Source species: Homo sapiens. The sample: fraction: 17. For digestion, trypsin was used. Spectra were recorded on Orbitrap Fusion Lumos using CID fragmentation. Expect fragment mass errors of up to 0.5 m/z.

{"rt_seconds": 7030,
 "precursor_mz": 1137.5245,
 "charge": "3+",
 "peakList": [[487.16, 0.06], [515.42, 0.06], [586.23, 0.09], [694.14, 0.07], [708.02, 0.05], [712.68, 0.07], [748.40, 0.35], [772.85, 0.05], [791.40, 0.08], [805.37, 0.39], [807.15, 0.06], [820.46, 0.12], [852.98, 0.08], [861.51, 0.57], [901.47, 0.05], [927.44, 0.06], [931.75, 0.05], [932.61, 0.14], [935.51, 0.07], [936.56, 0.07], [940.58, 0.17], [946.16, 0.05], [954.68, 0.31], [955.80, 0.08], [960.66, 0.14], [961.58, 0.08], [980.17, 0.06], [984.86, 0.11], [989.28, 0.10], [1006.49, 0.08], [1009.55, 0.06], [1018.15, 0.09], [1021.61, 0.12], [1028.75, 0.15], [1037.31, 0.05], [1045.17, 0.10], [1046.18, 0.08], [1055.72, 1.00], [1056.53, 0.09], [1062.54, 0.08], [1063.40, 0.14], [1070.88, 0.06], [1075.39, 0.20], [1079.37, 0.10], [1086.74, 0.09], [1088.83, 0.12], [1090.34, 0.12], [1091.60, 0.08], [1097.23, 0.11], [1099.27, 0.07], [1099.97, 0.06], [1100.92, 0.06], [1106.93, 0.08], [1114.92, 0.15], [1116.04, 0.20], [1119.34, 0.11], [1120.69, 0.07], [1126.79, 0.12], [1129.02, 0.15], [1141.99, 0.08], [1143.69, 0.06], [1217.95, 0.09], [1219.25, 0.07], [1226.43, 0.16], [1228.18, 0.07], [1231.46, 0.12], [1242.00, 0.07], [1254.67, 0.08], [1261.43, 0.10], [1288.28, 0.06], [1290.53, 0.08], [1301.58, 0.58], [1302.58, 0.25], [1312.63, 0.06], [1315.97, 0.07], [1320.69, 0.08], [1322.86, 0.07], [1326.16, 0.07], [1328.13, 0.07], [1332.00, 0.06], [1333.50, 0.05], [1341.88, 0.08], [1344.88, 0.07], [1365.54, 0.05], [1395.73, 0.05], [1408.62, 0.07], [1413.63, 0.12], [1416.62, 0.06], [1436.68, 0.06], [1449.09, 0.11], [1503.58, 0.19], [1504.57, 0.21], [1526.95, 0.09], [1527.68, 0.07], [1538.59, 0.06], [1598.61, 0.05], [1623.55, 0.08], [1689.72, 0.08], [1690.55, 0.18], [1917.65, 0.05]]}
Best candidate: (tmt)-QEVPHDGPMC(cam)DLLWSDPEDTTGWGVSPR
Probability correct: 0.99
Other possibilities: nothing close
Modifications: a TMT 6/10/11-plex tag on the N-terminus and carbamidomethylation on C10
Elemental formula: C145[13C]4H221N38[15N]O49S2
Precursor error: -0.9 ppm
Cleavages seen: 12 of 27
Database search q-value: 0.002
Protein's organism: Homo sapiens
Neutral mass: 3409.552 Da
Residues whose order the peaks leave open: Q1-E2, P4-H5, G7-D11, P17-E18, T20-W23, G24-R28
Assignments:
487.16,b2
515.42,y5
586.23,b3
748.40,b11²⁺
820.46,b5
861.51,b13²⁺
935.51,b6
954.68,b14²⁺
960.66,y9
961.58,y9+i
1055.72,b16²⁺
1075.39,y10
1226.43,b19²⁺
1301.58,y12
1302.58,y12+i
1416.62,y13
1449.09,b23²⁺
1503.58,y14
1504.57,y14+i
1526.95,b25²⁺ or y27²⁺
1689.72,y15